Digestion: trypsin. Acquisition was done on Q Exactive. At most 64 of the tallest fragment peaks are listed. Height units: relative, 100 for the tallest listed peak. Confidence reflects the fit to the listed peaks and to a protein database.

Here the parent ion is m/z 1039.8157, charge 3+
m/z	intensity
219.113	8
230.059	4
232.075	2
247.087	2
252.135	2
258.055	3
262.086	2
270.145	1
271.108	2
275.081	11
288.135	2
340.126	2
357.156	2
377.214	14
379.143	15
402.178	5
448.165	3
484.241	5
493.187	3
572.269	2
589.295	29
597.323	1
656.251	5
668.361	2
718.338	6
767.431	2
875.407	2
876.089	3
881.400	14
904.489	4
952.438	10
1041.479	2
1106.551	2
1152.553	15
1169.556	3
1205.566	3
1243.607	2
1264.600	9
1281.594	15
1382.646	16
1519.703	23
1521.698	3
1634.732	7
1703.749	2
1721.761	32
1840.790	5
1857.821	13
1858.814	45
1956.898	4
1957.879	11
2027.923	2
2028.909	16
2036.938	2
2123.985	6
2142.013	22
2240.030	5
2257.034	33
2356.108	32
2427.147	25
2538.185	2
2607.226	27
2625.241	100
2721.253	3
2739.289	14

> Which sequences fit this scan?
1) FAC[Carbamidomethyl]NPTAVDLAVHSDHTELSAYEPDTTR - 0.99

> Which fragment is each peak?
377.214 y3
589.295 y5
718.338 y6
881.400 y7
952.438 y8
1152.553 y10
1281.594 y11
1382.646 y12
1519.703 y13
1634.732 y14
1721.761 y15
1858.814 y16
1957.879 y17
2142.013 y19
2257.034 y20
2356.108 y21
2427.147 y22
1264.600 y23²⁺
2625.241 y24
2739.289 y25
219.113 b2
379.143 b3
493.187 b4
572.269 y5-NH3
1703.749 y15-H2O
2123.985 y19-H2O
2240.030 y20-NH3
1169.556 y21-H2O²⁺
1205.566 y22-NH3²⁺
2607.226 y24-H2O
232.075 int. AC[Carbamidomethyl]
247.087 int. C[Carbamidomethyl]N-CO
252.135 int. PTA-H2O
270.145 int. PTA
275.081 int. C[Carbamidomethyl]N
340.126 int. HSD
484.241 int. PTAVD
597.323 int. PTAVDL

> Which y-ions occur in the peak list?
y3, y5, y6, y7, y8, y10, y11, y12, y13, y14, y15, y16, y17, y19, y20, y21, y22, y23, y24 and y25.

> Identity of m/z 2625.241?
The signal at m/z 2625.241 corresponds to y24, namely the last 24 residues (PTAVDLAVHSDHTELSAYEPDTTR), charge 1+.

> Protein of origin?
Beta-galactosidase (lacZ, A0A0B7GXG2, Treponema phagedenis), residues 653 to 680.